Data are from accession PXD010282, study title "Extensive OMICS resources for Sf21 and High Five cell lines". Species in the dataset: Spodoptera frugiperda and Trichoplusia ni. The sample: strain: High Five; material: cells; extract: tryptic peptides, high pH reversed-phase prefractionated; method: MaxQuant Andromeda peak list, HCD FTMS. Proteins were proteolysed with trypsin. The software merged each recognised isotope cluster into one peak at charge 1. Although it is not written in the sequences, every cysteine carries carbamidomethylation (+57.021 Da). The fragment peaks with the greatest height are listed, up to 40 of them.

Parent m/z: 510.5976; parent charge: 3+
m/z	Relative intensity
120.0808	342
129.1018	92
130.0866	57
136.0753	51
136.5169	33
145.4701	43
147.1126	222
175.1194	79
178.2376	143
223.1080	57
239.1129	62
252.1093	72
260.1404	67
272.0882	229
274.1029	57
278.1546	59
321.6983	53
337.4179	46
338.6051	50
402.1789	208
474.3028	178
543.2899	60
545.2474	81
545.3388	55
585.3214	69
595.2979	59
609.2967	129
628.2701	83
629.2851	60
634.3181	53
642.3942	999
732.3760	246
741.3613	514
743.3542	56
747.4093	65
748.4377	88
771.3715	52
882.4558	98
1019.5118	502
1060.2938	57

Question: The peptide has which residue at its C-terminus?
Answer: Arginine, i.e. R.

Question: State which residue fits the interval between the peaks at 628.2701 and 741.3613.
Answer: Measured gap 113.0912 versus residue mass 113.0841: a match to leucine or isoleucine (L/I).

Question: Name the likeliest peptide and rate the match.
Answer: THYPELM(ox)PAVLSR
Certainty: very high

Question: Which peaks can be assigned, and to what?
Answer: 642.39 -> y6, 741.36 -> b6, 402.18 -> b3, 474.30 -> y4, 628.27 -> b5, 175.12 -> y1, 239.11 -> b2, 545.34 -> y5, 321.70 -> y6(2+), 136.08 -> immonium Y

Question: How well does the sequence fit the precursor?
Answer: The mass error is +0.1 ppm, as the calculated m/z is 510.5975.

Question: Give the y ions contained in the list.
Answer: y1, y4, y5 and y6.

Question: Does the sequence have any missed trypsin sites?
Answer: None were missed.